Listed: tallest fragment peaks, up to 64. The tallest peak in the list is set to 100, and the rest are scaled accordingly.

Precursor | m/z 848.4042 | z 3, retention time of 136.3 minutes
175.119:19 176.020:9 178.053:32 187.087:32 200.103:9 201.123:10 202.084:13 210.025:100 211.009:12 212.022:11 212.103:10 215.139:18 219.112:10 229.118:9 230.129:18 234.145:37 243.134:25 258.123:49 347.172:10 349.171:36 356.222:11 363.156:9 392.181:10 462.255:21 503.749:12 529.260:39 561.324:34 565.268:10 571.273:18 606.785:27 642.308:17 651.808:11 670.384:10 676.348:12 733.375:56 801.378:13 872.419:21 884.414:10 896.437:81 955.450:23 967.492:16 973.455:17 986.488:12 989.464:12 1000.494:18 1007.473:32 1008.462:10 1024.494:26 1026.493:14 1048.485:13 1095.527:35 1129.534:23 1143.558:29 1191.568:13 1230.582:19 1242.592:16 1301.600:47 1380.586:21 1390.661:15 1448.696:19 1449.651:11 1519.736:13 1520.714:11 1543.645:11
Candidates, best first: {"AWATDDRALETAFAQYGDVIDSK": "99%"}
Explained intensity: 58% | Bonds covered: 14 of 22 | Termini: one end was not made by the enzyme
Interpreted peaks: internal AQ = 200.103 | internal ID-CO = 201.123 | internal LE-CO = 215.139 | internal AF = 219.112 | internal ID = 229.118 | a2 = 230.129 | y2 = 234.145 | internal LE = 243.134 | b2 = 258.123 | internal FAQ = 347.172 | y3 = 349.171 | y4 = 462.255 | y9-H2O 2+ = 503.749 | y5 = 561.324 | b10 2+ = 565.268 | b11-H2O 2+ = 606.785 | b12-H2O 2+ = 642.308 | y6 = 676.348 | y7 = 733.375 | y8 = 896.437 | b9 = 1000.494 | y9-NH3 = 1007.473 | y9 = 1024.494 | y19-H2O 2+ = 1048.485 | y10 = 1095.527 | b10 = 1129.534 | y21 2+ = 1143.558 | b11 = 1230.582 | y11 = 1242.592 | b12 = 1301.600 | b13 = 1448.696 | b14 = 1519.736

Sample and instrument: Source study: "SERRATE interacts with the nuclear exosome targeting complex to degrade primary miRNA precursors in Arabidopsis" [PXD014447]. Sampled organism(s): Arabidopsis thaliana. Proteins were digested with trypsin. Instrument: Q Exactive.